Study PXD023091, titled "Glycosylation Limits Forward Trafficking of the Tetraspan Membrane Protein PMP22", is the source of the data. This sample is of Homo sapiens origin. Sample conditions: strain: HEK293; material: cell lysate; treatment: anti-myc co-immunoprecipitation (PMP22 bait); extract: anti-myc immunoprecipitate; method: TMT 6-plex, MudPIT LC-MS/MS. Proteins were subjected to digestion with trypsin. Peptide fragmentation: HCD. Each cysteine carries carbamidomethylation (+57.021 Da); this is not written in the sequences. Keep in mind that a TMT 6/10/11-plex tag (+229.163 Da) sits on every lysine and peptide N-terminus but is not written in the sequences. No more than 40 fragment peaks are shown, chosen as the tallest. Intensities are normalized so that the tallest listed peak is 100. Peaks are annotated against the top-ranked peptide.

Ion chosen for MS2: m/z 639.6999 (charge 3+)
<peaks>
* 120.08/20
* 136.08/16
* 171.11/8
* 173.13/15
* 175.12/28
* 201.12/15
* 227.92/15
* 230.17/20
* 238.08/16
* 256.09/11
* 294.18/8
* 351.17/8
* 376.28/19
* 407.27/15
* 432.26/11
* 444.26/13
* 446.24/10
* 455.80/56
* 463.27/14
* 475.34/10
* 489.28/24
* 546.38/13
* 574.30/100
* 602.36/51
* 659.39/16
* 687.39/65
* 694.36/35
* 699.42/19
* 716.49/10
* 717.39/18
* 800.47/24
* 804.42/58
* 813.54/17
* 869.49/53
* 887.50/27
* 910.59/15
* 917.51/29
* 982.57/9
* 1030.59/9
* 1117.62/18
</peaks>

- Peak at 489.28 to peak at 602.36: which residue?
  The gap amounts to 113.08; the matching residue is leucine or isoleucine (L/I) at residue mass 113.08.

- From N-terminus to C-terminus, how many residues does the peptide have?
  Peptide length = 16 residues.

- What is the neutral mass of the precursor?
  From (m/z − 1.00728) × 3 we get 1916.078 Da.

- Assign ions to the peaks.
  175.12 [y1 +R]; 432.26 [y4 +SGI]; 489.28 [y5 +G]; 602.36 [y6 +I]; 717.39 [y7 +D]; 804.42 [y8 +S]; 917.51 [y9 +L]; 1030.59 [y10 +L]; 1117.62 [y11 +S]; 446.24 [b2 +ES]; 574.30 [b3 +Q]; 687.39 [b4 +I]; 800.47 [b5 +L]; 887.50 [b6 +S]; 869.49 [b6-H2O]; 982.57 [b7-H2O]; 659.39 [a4]; 171.11 [IG internal]; 173.13 [LS-CO internal]; 201.12 [LS internal]; 230.17 [cleaved tag]

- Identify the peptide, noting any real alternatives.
  #1 ESQILSLLSDIGSGIR, probability 0.99

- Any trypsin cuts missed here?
  Zero.